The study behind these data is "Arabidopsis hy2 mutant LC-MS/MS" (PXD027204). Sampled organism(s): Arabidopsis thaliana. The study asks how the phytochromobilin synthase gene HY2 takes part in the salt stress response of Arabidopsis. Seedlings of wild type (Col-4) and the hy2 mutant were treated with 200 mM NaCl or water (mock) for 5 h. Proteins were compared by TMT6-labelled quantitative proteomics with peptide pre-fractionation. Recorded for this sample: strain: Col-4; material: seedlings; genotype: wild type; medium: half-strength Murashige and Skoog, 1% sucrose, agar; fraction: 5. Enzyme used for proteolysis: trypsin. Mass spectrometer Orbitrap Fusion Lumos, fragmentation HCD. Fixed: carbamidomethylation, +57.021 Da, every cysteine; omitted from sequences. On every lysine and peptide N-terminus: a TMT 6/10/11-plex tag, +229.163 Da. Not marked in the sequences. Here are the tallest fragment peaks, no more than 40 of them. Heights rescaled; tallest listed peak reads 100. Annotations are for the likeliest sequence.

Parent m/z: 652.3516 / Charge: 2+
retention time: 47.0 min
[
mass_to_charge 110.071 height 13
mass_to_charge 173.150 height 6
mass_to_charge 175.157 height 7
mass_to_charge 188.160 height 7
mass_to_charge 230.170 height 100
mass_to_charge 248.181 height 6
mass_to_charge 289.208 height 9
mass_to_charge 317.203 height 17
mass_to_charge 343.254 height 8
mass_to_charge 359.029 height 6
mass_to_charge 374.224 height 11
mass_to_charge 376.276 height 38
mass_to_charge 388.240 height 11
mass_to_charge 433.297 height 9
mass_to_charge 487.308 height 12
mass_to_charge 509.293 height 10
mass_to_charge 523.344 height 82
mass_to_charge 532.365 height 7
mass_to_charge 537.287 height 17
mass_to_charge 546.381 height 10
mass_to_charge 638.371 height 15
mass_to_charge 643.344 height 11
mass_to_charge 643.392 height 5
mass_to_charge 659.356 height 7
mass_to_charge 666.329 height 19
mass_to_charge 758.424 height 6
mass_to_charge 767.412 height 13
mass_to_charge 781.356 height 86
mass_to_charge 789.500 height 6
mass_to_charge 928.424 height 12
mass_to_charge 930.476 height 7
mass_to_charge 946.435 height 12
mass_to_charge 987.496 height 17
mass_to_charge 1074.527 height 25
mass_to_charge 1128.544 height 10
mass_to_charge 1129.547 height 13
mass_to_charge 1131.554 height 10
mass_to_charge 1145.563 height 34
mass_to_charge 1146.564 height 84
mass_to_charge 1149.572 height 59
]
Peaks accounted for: y1 +K 376.276; y2 +F 523.344; y3 +D 638.371; y4 +E 767.412; y5 +Y 930.476; y6 +G 987.496; b1 +S 317.203; b2 +G 374.224; b3 +Y 537.287; b4 +E 666.329; b5 +D 781.356; b6 +F 928.424; a1 289.208; a3 509.293; precursor-H2O 2+ 643.344; intact tag 230.170
Possible identities:
  SGYEDFK, probability 99%
Precursor mass error: +1.9 ppm | Backbone bonds with an ion: 6 of 6